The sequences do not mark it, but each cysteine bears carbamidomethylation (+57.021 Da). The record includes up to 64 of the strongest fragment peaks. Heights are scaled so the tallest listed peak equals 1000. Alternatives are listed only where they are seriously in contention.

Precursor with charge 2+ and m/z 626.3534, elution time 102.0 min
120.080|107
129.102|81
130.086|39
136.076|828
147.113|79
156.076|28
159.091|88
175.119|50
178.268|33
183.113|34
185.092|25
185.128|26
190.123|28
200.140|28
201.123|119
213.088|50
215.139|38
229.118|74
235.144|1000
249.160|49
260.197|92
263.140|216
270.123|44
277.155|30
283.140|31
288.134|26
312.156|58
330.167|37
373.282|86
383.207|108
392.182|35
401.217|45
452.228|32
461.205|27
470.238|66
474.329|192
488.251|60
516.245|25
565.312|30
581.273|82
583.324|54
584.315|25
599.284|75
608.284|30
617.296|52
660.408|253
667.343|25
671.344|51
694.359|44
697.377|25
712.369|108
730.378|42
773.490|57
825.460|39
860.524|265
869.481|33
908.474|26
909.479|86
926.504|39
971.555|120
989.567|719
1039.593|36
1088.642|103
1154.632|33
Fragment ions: 147.113: y_1 +K, 260.197: y_2 +L, 373.282: y_3 +L, 474.329: y_4 +T, 660.408: y_5 +W, 773.490: y_6 +I, 860.524: y_7 +S, 989.567: y_8 +E, 1088.642: y_9 +V, 263.140: b_2 +YV, 392.182: b_3 +E, 129.102: y_1-H2O, 130.086: y_1-NH3, 971.555: y_8-H2O, 461.205: b_4-H2O, 235.144: a_2, 183.113: int. SI-H2O, 201.123: int. SI, 215.139: int. TL, 229.118: int. VE, 270.123: int. WT-H2O, 288.134: int. WT, 312.156: int. ESI-H2O, 330.167: int. ESI, 383.207: int. IWT-H2O, 401.217: int. IWT, 488.251: int. SIWT, 516.245: int. ESIW, 136.076: Y immonium, 159.091: W immonium
Candidates, best first:
* YVESIWTLLK (99%)
PTMs: none
Elemental formula: C61H94N12O16
Calculated mass: 1250.6911 Da
Precursor mass error: +0.9 ppm
Explained intensity: 77%
Bond coverage: 9 of 9
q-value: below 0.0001
Measured neutral mass: 1250.692 Da
Stretches of unproven order: none

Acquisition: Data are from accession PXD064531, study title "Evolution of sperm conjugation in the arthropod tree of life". The sample: organism: Cuerna striata; material: spermatostyles (pooled from several males); extract: SDS-PAGE gel slice, in-gel tryptic digest; fraction: gel slice 2. Proteolytic enzyme: trypsin. The instrument used was Orbitrap Fusion Lumos.